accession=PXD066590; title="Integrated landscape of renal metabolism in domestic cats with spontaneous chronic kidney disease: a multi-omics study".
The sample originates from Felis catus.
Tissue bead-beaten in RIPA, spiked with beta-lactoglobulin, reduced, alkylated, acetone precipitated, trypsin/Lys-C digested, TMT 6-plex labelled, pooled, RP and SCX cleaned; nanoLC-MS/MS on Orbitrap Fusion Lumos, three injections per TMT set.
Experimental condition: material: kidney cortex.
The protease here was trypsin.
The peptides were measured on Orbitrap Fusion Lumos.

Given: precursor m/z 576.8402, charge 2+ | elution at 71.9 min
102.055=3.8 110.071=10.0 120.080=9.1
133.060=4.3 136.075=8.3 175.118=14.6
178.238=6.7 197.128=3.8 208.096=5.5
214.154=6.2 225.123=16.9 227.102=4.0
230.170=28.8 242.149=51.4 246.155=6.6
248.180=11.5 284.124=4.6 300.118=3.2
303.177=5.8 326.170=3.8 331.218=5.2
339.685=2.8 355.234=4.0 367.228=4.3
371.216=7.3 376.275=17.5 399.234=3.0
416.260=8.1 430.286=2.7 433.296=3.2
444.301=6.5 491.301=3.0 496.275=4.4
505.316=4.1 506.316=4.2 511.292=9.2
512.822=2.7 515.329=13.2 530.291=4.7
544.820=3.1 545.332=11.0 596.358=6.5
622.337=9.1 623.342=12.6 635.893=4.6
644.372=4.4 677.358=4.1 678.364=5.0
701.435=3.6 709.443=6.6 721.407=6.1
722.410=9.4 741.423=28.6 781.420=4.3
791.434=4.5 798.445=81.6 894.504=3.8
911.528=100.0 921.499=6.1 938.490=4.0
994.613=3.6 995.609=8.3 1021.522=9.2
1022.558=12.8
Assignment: LQLGPEVLQR
Est. probability: 99%
PTMs: none; Precursor error: -0.4 ppm; Protein: Alpha-methylacyl-CoA racemase (SLC45A2, A0ABI7Y157); Position in protein: 88-97; Protein's organism: Felis catus; Neutral mass: 1151.666 Da
Peak identities: 175.118 = y1, 303.177 = y2, 416.260 = y3, 515.329 = y4, 644.372 = y5, 741.423 = y6, 371.216 = y6^2, 798.445 = y7, 911.528 = y8, 242.149 = b2, 355.234 = b3, 399.234 = y3-NH3, 781.420 = y7-NH3, 894.504 = y8-NH3, 1022.558 = y9-NH3, 511.292 = y9-H2O^2, 225.123 = b2-NH3, 491.301 = b5-H2O, 214.154 = a2, 227.102 = int. PE, 284.124 = int. GPE, 326.170 = int. PEV, 102.055 = imm E